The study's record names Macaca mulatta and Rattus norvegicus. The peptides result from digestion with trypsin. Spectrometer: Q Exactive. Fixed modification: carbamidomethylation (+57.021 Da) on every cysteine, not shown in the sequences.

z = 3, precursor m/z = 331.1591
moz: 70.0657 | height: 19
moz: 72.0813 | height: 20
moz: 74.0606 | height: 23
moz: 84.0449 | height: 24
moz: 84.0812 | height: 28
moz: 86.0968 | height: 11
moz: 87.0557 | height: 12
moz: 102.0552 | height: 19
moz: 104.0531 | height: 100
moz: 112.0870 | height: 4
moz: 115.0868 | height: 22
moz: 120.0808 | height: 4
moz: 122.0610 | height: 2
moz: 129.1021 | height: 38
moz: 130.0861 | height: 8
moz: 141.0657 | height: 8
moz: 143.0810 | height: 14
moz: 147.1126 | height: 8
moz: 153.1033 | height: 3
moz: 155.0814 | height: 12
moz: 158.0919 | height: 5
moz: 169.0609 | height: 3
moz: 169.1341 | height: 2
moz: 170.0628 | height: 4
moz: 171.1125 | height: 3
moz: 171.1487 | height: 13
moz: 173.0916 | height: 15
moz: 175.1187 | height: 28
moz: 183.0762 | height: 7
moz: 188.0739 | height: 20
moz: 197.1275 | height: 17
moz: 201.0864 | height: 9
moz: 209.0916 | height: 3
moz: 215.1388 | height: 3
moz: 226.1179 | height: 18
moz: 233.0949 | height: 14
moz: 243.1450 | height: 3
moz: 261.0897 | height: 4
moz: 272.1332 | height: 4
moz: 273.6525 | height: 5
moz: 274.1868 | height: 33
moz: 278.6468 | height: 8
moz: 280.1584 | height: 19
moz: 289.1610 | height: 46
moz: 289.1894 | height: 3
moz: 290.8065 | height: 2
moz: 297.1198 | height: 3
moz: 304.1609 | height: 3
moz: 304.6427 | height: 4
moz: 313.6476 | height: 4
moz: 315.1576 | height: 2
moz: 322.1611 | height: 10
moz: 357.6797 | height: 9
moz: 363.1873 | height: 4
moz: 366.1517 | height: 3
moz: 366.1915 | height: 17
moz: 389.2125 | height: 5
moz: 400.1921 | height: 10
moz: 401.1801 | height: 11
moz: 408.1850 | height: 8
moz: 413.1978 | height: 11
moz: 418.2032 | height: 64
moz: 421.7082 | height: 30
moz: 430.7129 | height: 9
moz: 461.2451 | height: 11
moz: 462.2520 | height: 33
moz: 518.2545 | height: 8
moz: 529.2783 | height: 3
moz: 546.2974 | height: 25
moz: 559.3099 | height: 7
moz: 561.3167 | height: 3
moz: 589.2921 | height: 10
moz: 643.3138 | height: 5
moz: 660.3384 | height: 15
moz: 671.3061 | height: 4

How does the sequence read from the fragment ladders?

Neutral mass 990.455 Da (precursor m/z 331.1591, 3+).

The y series goes from the C-terminus, and its starting value is water plus a proton (19.018):
y1 175.1187: +156.1009 = R
y2 289.1610: +114.0423 = N
y3 418.2032: +129.0422 = E
y4 546.2974: +128.0942 = K
y5 660.3384: +114.0410 = N
Intact peptide (MH+) less the final y ion: 331.12 = a stretch that the mass alone does not identify

These steps get as far as [gap 331.12]NKENR, leaving the gaps open.

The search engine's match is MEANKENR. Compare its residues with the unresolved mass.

- MEA: calculated 331.120, observed 331.12
The whole peptide comes to 990.455 Da, against 990.455 measured.

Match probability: 0.99
Fragment assignments:
* 175.1187 = y1
* 289.1610 = y2
* 418.2032 = y3
* 546.2974 = y4
* 273.6525 = y4++
* 660.3384 = y5
* 366.1915 = y6++
* 430.7129 = y7++
* 261.0897 = b2
* 158.0919 = y1-NH3
* 272.1332 = y2-NH3
* 400.1921 = y3-H2O
* 401.1801 = y3-NH3
* 643.3138 = y5-NH3
* 322.1611 = y5-NH3++
* 357.6797 = y6-NH3++
* 421.7082 = y7-H2O++
* 233.0949 = a2
* 173.0916 = int. EA-CO
* 183.0762 = int. EA-H2O
* 201.0864 = int. EA
* 243.1450 = int. NK
* 84.0449 = E-H2O immonium
* 84.0812 = K-NH3 immonium
* 87.0557 = N immonium
* 102.0552 = E immonium
* 104.0531 = M immonium
* 112.0870 = R-NH3 immonium